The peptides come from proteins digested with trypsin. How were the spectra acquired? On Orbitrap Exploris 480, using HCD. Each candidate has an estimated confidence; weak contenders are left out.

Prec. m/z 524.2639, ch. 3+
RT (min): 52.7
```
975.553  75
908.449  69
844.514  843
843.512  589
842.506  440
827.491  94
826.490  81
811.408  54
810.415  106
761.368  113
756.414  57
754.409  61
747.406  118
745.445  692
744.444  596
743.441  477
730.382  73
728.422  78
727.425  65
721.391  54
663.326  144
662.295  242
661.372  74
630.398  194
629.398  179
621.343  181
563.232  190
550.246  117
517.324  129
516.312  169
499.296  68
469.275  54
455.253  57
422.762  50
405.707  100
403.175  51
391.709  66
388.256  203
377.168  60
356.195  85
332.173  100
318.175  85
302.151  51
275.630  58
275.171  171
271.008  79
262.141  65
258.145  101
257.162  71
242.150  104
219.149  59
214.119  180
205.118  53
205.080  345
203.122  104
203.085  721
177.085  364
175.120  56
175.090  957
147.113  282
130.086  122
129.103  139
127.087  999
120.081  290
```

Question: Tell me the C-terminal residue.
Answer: It is lysine (K).

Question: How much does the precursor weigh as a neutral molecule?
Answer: Take the m/z, subtract 1.00728, multiply what remains by 3, and you get 1569.770 Da.

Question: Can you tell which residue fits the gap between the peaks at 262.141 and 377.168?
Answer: The difference is 115.027, which corresponds to aspartate (D), residue mass 115.027.

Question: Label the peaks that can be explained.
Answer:
120.08	F immonium
147.11	y1
662.30	y6
563.23	y5
129.10	y1-18
130.09	y1-17
550.25	b5
761.37	y7
810.42	b7
405.71	b7^2
332.17	b6^2
908.45	y8
262.14	y2
377.17	y3
275.63	b5^2

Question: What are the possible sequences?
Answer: AHGHFLFVVGEDDK
Est. probability: 0.99

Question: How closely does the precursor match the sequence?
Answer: Calculated m/z: 524.2598; error: +7.8 ppm.